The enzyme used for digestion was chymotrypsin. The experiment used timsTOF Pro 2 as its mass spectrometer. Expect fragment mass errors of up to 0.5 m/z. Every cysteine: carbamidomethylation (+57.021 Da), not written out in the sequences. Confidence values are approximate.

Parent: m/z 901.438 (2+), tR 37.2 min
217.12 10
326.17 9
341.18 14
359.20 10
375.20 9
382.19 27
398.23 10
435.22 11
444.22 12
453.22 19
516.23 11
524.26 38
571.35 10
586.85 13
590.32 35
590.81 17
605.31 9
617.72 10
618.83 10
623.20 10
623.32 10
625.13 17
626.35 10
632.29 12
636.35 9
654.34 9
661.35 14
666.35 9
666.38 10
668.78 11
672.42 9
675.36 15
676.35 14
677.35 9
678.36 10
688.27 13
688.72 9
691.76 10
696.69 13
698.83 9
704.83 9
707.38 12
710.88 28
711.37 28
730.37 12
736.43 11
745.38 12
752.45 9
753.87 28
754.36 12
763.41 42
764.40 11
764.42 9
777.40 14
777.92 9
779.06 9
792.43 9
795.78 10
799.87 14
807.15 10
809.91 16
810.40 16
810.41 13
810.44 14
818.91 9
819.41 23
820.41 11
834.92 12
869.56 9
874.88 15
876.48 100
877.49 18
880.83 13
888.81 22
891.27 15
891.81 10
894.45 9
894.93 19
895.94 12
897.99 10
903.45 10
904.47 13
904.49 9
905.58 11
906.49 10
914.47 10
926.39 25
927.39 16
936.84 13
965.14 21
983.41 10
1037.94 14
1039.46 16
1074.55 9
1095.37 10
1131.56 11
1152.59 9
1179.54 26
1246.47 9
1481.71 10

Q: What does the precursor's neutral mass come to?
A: With 1.00728 as the proton mass, (m/z − 1.00728) × 2 = 1800.861 Da.

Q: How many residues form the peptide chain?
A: It has 17 residues.

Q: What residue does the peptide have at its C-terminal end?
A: Phenylalanine, written F.

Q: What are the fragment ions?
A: 382.19 y3, 435.22 y4-H2O, 453.22 y4, 524.26 y5, 590.32 b11++, 605.31 y6-H2O, 623.32 y6, 636.35 a6, 745.38 b7-H2O, 763.41 b7, 764.40 b7 iso1, 876.48 b8, 877.49 b8 iso1, 926.39 y9, 927.39 y9 iso1, 1039.46 y10, 1179.54 b11

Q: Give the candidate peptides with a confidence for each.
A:
1. GYTDKVVIGMDVAASEF [firm]

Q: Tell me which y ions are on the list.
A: y3, y4, y5, y6, y9 and y10.

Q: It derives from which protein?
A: Alpha-enolase (ENO1, P06733), residues 235 to 251.

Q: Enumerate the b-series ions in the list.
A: b7, b8 and b11.

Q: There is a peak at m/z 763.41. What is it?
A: That peak, m/z 763.41, is b7: the first 7 residues (GYTDKVV), charge 1+.